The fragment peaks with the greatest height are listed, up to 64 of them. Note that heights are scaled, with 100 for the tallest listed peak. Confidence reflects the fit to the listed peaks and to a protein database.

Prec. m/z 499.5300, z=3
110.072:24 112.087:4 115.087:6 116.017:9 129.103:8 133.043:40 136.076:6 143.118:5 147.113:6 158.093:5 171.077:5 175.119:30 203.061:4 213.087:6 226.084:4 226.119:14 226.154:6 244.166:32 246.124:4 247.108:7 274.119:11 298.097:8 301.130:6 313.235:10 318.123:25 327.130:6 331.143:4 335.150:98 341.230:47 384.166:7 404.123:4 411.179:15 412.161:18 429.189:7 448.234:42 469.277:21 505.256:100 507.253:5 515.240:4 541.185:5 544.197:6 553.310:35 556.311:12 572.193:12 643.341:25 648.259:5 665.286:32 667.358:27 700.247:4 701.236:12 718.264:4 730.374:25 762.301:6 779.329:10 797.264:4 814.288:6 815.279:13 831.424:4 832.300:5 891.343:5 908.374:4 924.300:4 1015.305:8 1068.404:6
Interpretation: QYHC[+57.0215]ENC[+57.0215]GIC[+57.0215]R
Assignment confidence: 0.90
Mods: carbamidomethylation on C4, carbamidomethylation on C7 and carbamidomethylation on C10
Chemical formula: C58H89N21O20S3
Precursor error: -4.9 ppm
Observed mass: 1495.568 Da
Order taken from the database: Q1-H3
Identified fragments: 110.072 imm H, 112.087 imm R-NH3, 133.043 imm C(cam), 136.076 imm Y, 158.093 y1-NH3, 175.119 y1, 274.119 b2-H2O, 298.097 HC[+57.0215] internal, 301.130 YH internal, 318.123 y2-NH3, 331.143 C[+57.0215]GI internal, 335.150 y2, 404.123 C[+57.0215]EN internal, 411.179 b3-H2O, 412.161 b3-NH3, 429.189 b3, 448.234 y3, 505.256 y4, 541.185 HC[+57.0215]EN internal, 572.193 b4-NH3, 648.259 y5-NH3, 665.286 y5, 700.247 b5-H2O, 701.236 b5-NH3, 718.264 b5, 762.301 y6-NH3, 779.329 y6, 814.288 b6-H2O, 815.279 b6-NH3, 832.300 b6, 891.343 y7-NH3, 908.374 y7, 1068.404 y8

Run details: Material from Homo sapiens was analysed. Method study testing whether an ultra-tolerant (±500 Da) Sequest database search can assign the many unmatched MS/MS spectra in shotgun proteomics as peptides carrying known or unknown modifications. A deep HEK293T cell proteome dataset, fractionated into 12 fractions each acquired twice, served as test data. Experimental condition: strain: HEK293T; material: cells; method: Q Exactive, data-dependent MS/MS. Enzyme: trypsin. Ions fragmented via HCD.